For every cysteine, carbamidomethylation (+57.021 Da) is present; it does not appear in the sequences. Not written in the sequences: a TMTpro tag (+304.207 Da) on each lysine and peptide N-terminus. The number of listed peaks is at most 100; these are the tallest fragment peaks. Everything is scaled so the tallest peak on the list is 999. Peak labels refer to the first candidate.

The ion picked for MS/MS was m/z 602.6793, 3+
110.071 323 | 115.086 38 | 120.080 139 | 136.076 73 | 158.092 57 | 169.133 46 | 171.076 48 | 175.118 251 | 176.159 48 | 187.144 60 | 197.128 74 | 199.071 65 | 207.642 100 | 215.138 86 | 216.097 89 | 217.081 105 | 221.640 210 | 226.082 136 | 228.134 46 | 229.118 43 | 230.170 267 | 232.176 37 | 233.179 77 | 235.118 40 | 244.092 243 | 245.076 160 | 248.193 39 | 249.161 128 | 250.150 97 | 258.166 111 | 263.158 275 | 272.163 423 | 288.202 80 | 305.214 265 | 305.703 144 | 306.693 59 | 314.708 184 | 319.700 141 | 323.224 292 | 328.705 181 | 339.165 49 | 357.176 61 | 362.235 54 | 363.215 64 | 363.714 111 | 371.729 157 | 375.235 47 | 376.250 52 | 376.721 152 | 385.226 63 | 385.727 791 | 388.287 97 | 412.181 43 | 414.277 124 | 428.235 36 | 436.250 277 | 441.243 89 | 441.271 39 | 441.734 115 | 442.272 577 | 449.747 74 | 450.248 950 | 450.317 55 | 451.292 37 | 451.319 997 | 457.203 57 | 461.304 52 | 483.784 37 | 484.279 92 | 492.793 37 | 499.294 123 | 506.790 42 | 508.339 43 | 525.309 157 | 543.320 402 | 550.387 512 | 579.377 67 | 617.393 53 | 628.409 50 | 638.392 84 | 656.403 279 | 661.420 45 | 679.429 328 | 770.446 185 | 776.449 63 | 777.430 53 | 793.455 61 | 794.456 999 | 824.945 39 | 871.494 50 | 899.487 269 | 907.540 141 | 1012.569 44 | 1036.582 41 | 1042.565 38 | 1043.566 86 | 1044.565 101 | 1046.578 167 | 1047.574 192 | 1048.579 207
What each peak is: 451.319 [y(1) +K] | 550.387 [y(2) +V] | 679.429 [y(3) +E] | 794.456 [y(4) +D] | 907.540 [y(5) +I] | 1036.582 [y(6) +Q(+0.98)] | 442.272 [b(1) +H] | 221.640 [b(1)++] | 543.320 [b(2) +T] | 272.163 [b(2)++] | 656.403 [b(3) +L] | 328.705 [b(3)++] | 770.446 [b(4) +N] | 385.727 [b(4)++] | 899.487 [b(5) +Q(+0.98)] | 450.248 [b(5)++] | 1012.569 [b(6) +I] | 506.790 [b(6)++] | 661.420 [y(3)-H2O] | 776.449 [y(4)-H2O] | 777.430 [y(4)-NH3] | 525.309 [b(2)-H2O] | 263.158 [b(2)-H2O++] | 638.392 [b(3)-H2O] | 319.700 [b(3)-H2O++] | 376.721 [b(4)-H2O++] | 441.243 [b(5)-H2O++] | 441.734 [b(5)-NH3++] | 414.277 [a(1)] | 628.409 [a(3)] | 871.494 [a(5)] | 187.144 [internal-TL-CO] | 197.128 [internal-TL-H2O] | 215.138 [internal-TL] | 216.097 [internal-NQ(+0.98)-CO] | 217.081 [internal-DE-CO] | 228.134 [internal-LN] | 229.118 [internal-ID] | 244.092 [internal-NQ(+0.98)] | 245.076 [internal-DE] | 357.176 [internal-LNQ(+0.98)] | 110.071 [immonium H] | 305.214 [cleaved tag]
Suggested sequence: HTLNQ(+0.98)IDEVK (99%)
Modifications: deamidation on Q5 | Calculated mass: 1805.0180 Da | Mass error: -1.1 ppm | Matched intensity: 66% | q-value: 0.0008 | From protein: Alpha-2-HS-glycoprotein (AHSG, P02765) | Protein positions: 58-67 | Observed mass: 1805.016 Da | Order not shown by the fragments: none

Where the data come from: The specimen is from Homo sapiens. Proteolysis was carried out with trypsin. These are HCD spectra acquired on Orbitrap Exploris 480.